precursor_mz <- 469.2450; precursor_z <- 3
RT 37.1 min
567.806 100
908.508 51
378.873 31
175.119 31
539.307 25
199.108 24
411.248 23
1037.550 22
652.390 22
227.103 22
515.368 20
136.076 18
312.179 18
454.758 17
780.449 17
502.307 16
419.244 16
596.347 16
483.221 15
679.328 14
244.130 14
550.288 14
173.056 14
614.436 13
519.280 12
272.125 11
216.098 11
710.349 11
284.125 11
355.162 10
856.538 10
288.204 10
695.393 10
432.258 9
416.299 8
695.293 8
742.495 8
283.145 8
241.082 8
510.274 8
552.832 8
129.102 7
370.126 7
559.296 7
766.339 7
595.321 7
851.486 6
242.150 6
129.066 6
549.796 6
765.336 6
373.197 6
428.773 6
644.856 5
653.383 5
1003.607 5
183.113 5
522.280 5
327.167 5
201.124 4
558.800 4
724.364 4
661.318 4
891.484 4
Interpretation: DGVPEGAQLQVHR [secure, 99%]
Theoretical neutral mass: 1404.7110 Da | Backbone bonds with an ion: 11 of 12 | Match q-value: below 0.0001 | Precursor neutral mass: 1404.713 Da
Assignments:
int(GA) 129.066
b2 173.056
y1 175.119
int(PE-CO) 199.108
int(PE) 227.103
int(QL) 242.150
a3 244.130
b3 272.125
int(PEG) 284.125
y2 312.179
int(PEGA) 355.162
y10+++ 378.873
y3 411.248
y8++ 454.758
int(PEGAQ) 483.221
y9-H2O++ 510.274
y9++ 519.280
y4-NH3 522.280
y4 539.307
y10-H2O++ 558.800
y10-NH3++ 559.296
y10++ 567.806
y5 652.390
y6 780.449
y7 851.486
y8-NH3 891.484
y8 908.508
y9 1037.550
Another precursor seems to contribute: TNSTFNQVVLKR, 3+, precursor 469.60. Ions: b2 216.098, y3 416.299, y4 515.368, y5 614.436, y6 742.495, y7 856.538, y8 1003.607

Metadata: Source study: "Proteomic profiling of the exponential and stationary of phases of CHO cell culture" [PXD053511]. The sample under study is from Cricetulus griseus. Conditions of this sample: strain: CHO-K1GS (non-antibody producing); material: cell pellet; medium: CD FortiCHO with 4 mM L-glutamine; treatment: cycloheximide before harvest; dose: 100 µg/ml for 5 min; time: 96 h (exponential phase). Digest: trypsin. These are HCD spectra acquired on Orbitrap Eclipse.